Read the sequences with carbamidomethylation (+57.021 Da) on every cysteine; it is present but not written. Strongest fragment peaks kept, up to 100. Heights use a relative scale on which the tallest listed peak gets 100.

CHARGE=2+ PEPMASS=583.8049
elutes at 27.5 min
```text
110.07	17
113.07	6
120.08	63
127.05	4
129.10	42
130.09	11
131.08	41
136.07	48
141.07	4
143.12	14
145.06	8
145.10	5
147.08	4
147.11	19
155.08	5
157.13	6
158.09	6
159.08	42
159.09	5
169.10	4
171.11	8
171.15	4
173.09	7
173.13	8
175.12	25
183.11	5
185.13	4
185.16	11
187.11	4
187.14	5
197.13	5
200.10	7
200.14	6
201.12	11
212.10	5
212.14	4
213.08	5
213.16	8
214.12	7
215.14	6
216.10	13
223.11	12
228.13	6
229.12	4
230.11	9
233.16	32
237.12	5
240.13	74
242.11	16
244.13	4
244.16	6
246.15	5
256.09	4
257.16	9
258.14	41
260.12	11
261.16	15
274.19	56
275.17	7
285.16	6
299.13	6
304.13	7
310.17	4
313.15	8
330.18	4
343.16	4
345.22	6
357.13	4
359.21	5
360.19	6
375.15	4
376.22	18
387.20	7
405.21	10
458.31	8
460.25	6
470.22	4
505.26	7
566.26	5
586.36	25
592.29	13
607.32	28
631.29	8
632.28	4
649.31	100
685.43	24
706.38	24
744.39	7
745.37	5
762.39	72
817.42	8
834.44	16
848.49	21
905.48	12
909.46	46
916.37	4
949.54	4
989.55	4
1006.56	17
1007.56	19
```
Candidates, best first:
  GSLFLGSETQK 50%
  GSFLLGSETQK 25%
The peaks leave doubt about the order of one residue pair.
Neutral mass: 1165.595 Da
Fragment ions (first sequence): y1 at 147.11 | y2 at 275.17 | y3 at 376.22 | y4 at 505.26 | y5 at 592.29 | y6 at 649.31 | y7 at 762.39 | y8 at 909.46 | b2 at 145.06 | b3 at 258.14 | b4 at 405.21 | y1-H2O at 129.10 | y1-NH3 at 130.09 | y2-H2O at 257.16 | y6-NH3 at 632.28 | y7-H2O at 744.39 | y7-NH3 at 745.37 | b2-H2O at 127.05 | b3-H2O at 240.13 | b4-H2O at 387.20 | GSET internal at 375.15 | immonium F at 120.08

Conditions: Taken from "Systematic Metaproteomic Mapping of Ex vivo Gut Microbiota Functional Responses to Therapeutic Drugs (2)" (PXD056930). Sample conditions: organism: human gut metagenome; material: feces (ex vivo cultured gut microbiota). The peptides come from proteins digested with trypsin. How were the spectra acquired? On Orbitrap Exploris 480, using HCD.